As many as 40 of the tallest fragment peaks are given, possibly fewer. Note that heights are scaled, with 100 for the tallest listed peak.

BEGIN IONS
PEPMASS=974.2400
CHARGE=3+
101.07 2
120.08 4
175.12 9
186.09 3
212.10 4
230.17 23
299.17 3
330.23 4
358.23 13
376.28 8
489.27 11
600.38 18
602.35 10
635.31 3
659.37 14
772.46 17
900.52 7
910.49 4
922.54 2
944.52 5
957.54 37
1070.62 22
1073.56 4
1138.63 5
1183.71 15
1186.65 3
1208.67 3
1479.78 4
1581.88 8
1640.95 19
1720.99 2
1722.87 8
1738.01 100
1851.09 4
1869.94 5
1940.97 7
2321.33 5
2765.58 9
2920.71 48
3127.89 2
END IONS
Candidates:
  (tmt)-QMLGLQGLLPPK(tmt)IETQDIQALR | confident
Modified residues: a TMT 6/10/11-plex tag on the N-terminus and a TMT 6/10/11-plex tag on K12
Explained intensity: 84%
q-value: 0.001
Observed mass: 2919.698 Da
Labelled peaks: 101.07 = immonium Q; 175.12 = y1; 186.09 = QG internal; 230.17 = tag ion; 299.17 = GLQ internal; 330.23 = a1; 358.23 = b1; 489.27 = b2; 600.38 = y5; 602.35 = b3; 659.37 = b4; 772.46 = b5; 900.52 = b6; 944.52 = y8; 957.54 = b7; 1070.62 = b8; 1073.56 = y9; 1183.71 = b9; 1186.65 = y10; 1640.95 = y12; 1720.99 = y13-NH3; 1738.01 = y13; 1851.09 = y14; 2321.33 = b17; 2920.71 = prec

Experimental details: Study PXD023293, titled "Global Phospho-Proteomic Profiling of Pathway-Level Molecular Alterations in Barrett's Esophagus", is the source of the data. The sample is from Homo sapiens. Recorded for this sample: material: esophageal biopsy; multiplexed: Barrett's esophagus, paired adjacent normal and non-Barrett's control biopsies. For digestion, trypsin was used. MS instrument: Q Exactive HF-X. Where isotope peaks gave a fragment's charge, it was converted to its singly charged m/z.